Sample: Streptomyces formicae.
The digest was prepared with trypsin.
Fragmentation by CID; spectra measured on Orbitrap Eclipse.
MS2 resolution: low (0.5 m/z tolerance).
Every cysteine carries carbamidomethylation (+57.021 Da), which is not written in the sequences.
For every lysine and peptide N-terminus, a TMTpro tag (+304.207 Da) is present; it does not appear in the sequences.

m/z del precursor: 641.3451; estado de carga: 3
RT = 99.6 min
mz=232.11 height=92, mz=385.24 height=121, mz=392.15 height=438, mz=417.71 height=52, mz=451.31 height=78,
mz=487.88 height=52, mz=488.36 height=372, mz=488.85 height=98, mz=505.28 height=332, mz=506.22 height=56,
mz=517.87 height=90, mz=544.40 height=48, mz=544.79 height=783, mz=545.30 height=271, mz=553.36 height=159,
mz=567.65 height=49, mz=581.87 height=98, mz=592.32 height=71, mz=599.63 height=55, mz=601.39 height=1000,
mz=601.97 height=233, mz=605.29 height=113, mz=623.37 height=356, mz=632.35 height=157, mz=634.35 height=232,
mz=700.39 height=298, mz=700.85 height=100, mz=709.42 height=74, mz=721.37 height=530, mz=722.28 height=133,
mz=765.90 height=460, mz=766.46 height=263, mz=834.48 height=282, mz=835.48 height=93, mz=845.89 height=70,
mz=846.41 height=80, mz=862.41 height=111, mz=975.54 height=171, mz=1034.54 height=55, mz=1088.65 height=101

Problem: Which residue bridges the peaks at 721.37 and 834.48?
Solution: Taking the difference yields 113.11, in agreement with leucine or isoleucine (L/I), residue mass 113.08.

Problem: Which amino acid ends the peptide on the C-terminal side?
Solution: Arginine, R.

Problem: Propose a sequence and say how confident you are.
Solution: AELDELLISELCGR
Confidence in the match: 0.99
Other possibilities: none found

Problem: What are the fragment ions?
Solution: 232.11 y(2) | 392.15 y(3) | 417.71 y(7) 2+ | 505.28 y(4) or b(2) | 544.79 b(7) 2+ | 592.32 b(8)-H2O 2+ | 601.39 b(8) 2+ | 634.35 y(5) | 700.39 b(10)-H2O 2+ or y(12)-H2O 2+ | 721.37 y(6) | 722.28 y(6) 13C | 765.90 b(11) 2+ | 834.48 y(7) | 835.48 y(7) 13C | 846.41 b(12) 2+ | 862.41 b(5) | 975.54 b(6) | 1088.65 b(7)

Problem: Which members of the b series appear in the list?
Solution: b5, b6, b7, b8, b11 and b12.

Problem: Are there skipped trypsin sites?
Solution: The peptide contains none.

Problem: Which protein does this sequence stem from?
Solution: Transcriptional regulator, TetR family (KY5_6566c, A0A291QJC5), residues 86 to 99.

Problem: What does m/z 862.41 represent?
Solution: Peak at m/z 862.41, assigned b(5): the first 5 residues (AELDE), charge 1+.